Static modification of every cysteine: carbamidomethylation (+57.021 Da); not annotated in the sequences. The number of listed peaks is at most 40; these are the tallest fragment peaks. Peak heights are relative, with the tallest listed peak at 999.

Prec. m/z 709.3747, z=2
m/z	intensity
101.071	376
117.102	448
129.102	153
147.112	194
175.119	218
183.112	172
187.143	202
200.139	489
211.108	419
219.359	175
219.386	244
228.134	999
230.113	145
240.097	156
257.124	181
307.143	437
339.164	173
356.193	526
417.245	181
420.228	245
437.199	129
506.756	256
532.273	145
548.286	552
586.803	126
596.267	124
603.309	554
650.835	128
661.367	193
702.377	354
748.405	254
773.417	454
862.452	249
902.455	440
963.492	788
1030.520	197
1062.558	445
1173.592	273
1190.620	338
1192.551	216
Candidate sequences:
  VQQVTNSIGALCK [0.99]
Molecular formula: C59H104N18O20S
Calculated mass: 1416.7395 Da
Precursor mass error: -3.3 ppm
Matched intensity: 61%
Cleavages seen: 10 of 12
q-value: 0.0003
Observed mass: 1416.735 Da
Fragment annotation:
- Imm-Q, 101.071
- y1-H2O, 129.102
- y1, 147.112
- a2, 200.139
- b2-NH3, 211.108
- b2, 228.134
- internal-QQ, 257.124
- y2, 307.143
- b3-NH3, 339.164
- b3, 356.193
- y3, 420.228
- y5, 548.286
- y11-H2O(2+), 586.803
- y12-H2O(2+), 650.835
- y6, 661.367
- y7, 748.405
- y8, 862.452
- y9, 963.492
- y10, 1062.558
- y11-NH3, 1173.592
- y11, 1190.620

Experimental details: Biological source: Drosophila melanogaster. Peptides were generated by digestion with trypsin. The spectra come from Q Exactive HF, and fragmentation was by HCD.